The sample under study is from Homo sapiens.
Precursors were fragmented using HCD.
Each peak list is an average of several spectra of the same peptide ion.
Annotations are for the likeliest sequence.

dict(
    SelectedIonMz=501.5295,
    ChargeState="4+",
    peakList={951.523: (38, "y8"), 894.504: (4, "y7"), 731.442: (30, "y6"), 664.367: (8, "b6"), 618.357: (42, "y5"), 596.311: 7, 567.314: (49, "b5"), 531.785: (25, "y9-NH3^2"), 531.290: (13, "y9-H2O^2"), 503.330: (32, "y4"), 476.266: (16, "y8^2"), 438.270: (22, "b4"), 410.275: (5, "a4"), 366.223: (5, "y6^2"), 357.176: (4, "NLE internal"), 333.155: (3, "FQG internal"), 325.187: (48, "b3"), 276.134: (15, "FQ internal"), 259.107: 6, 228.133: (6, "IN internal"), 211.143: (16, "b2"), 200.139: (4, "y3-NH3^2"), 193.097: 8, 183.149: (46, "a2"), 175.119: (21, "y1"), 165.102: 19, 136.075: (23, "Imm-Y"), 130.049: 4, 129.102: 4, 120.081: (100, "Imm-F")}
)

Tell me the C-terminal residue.
It is arginine (R).

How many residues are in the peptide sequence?
17 residues.

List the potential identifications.
PINLEPIFQGYIDSLKR
Conf.: 0.99

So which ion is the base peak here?
The ion at m/z 120.081 is Imm-F, corresponding to the immonium ion of phenylalanine.

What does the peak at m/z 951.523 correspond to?
m/z 951.523 = y8; the last 8 residues (GYIDSLKR), charge 1+.

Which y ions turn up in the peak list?
y1, y4, y5, y6, y7 and y8.